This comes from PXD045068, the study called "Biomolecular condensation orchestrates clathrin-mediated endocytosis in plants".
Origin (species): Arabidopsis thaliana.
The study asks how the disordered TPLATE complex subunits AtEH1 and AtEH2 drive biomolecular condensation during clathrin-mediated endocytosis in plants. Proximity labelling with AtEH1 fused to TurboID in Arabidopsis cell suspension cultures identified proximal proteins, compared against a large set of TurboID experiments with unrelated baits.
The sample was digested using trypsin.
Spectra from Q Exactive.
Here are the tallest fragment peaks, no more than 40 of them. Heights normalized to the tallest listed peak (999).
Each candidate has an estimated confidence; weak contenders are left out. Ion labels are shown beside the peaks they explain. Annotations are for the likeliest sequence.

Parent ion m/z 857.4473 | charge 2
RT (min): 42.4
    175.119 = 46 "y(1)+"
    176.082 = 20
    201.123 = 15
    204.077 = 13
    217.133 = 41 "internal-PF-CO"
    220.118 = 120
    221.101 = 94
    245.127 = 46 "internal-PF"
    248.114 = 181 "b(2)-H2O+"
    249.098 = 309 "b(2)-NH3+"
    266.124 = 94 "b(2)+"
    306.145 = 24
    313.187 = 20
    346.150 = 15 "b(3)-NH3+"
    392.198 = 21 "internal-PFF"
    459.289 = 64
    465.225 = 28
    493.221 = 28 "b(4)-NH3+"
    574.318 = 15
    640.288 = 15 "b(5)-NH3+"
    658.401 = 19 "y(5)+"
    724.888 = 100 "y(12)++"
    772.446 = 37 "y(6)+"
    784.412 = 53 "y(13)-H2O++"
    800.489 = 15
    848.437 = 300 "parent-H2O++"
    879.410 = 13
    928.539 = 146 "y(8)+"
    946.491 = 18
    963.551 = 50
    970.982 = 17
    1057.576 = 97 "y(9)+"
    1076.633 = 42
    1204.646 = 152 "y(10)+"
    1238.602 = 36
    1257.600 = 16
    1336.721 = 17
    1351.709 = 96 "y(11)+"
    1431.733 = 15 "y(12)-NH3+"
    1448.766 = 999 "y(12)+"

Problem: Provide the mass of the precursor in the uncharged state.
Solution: It is 1712.880 Da, since (m/z − 1.00728) × 2 gives that value.

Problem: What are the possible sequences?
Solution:
1) QHPFFEGVNWALIR, 99%